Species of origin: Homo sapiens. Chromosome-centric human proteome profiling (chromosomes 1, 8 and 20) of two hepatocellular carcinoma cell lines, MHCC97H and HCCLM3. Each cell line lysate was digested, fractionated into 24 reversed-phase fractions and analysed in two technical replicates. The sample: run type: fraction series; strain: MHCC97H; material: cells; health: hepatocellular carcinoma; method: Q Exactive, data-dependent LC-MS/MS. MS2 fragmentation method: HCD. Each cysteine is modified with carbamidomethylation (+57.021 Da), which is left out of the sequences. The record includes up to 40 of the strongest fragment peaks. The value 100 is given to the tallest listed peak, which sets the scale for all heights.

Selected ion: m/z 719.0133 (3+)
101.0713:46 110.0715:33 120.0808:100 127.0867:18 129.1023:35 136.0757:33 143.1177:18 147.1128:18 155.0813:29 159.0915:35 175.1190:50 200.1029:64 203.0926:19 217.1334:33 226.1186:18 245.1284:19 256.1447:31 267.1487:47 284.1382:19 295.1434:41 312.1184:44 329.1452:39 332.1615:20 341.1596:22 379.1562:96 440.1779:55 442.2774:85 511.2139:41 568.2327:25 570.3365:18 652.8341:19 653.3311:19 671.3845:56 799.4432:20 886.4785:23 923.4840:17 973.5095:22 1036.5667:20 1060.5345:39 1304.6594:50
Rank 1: (pyro)-QEAQAGPWPFSSSQTQPAVR (near certain)
Formula: C95H139N27O31 | Theoretical neutral mass: 2154.0130 Da | Precursor mass error: +2.3 ppm | Protein: Disabled homolog 2 (DAB2, P98082) | Taxon: Homo sapiens | Residues whose order the peaks leave open: Q1-A3, P7-W8, P9-F10, P17-V19
Fragment annotation:
Imm-Q: 101.0713
Imm-F: 120.0808
internal GP-CO: 127.0867
internal GP: 155.0813
Imm-W: 159.0915
y1: 175.1190
internal AQ: 200.1029
internal PF-CO: 217.1334
internal QP: 226.1186
internal PF: 245.1284
internal PW-CO: 256.1447
internal PW: 284.1382
b3: 312.1184
internal EAQ: 329.1452
internal PFS: 332.1615
internal GPW: 341.1596
b4: 440.1779
y4: 442.2774
b5: 511.2139
b6: 568.2327
y5: 570.3365
y12++: 652.8341
y12++ isotope: 653.3311
y6: 671.3845
y7: 799.4432
y8: 886.4785
y9: 973.5095
y10: 1060.5345
y12: 1304.6594